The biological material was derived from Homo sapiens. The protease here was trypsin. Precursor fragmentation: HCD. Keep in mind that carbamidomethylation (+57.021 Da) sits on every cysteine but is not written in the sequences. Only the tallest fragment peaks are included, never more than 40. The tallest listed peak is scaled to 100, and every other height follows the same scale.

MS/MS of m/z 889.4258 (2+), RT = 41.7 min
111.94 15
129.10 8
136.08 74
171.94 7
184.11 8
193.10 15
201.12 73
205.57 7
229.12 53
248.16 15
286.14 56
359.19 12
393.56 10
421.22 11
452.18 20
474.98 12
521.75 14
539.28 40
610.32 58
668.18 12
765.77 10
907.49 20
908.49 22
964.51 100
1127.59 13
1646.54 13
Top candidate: DLGYSNYGPSIAYQTK as its M+1 isotope
Est. probability: 90%
Other possibilities: n/a
Calculated mass: 1775.8366 Da
Intensity explained: 78%
Bond coverage: 8 of 15
Protein match: SLIT and NTRK-like protein 5 (SLITRK5, O94991)
Protein positions: 352-367
Observed mass: 1776.837 Da (M+1 peak)
Residues the ladder does not order: D1-L2, Y4-N6, P9-I11, Y13-Q14, T15-K16
Peak assignments:
y1-H2O 129.10
Imm-Y 136.08
a2 201.12
b2 229.12
y2 248.16
b3 286.14
y3-NH3 359.19
y4 539.28
y5 610.32
y8 907.49
y8 isotope 908.49
y9 964.51
y10 1127.59